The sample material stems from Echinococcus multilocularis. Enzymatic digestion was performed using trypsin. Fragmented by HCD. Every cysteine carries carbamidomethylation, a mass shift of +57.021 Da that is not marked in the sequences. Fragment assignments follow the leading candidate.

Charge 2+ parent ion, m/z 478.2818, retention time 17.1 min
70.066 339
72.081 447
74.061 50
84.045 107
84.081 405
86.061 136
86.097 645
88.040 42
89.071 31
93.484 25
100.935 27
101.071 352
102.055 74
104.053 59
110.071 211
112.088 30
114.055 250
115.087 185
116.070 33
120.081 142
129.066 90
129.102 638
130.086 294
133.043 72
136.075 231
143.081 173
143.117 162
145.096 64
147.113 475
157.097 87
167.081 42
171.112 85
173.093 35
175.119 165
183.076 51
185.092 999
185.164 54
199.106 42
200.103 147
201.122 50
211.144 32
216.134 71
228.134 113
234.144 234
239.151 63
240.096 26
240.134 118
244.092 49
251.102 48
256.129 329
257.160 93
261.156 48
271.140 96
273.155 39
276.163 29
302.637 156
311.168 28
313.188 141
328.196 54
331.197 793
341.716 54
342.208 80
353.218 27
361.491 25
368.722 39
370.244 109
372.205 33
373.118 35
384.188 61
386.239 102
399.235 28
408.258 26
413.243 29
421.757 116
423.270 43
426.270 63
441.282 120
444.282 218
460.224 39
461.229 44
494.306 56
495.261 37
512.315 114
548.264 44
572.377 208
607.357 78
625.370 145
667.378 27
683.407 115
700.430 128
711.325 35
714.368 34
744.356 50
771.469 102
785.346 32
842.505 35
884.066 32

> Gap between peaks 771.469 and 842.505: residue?
Gap: 71.036 | Match: alanine (A) | Residue mass: 71.037

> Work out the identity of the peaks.
147.113 y1; 234.144 y2; 331.197 y3; 444.282 y4; 572.377 y5; 700.430 y6; 771.469 y7; 386.239 y7++; 842.505 y8; 421.757 y8++; 114.055 b1; 185.092 b2; 256.129 b3; 384.188 b4; 625.370 b6; 313.188 b6++; 129.102 y1-H2O; 130.086 y1-NH3; 216.134 y2-H2O; 426.270 y4-H2O; 683.407 y6-NH3; 341.716 y6-H2O++; 342.208 y6-NH3++; 413.243 y8-NH3++; 167.081 b2-H2O; 495.261 b5-NH3; 607.357 b6-H2O; 86.061 a1; 157.097 a2; 228.134 a3; 115.087 internal AA-CO; 143.081 internal AA; 200.103 internal AQ; 211.144 internal LP; 257.160 internal QK; 271.140 internal AAQ; 328.196 internal AQK; 370.244 internal QKL; 399.235 internal AAQK; 441.282 internal AQKL; 70.066 immonium P; 84.045 immonium Q-NH3; 84.081 immonium K-NH3; 86.097 immonium L/I; 101.071 immonium Q

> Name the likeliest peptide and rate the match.
[Acetyl]-AAAQKLPSK [very strong, 99%]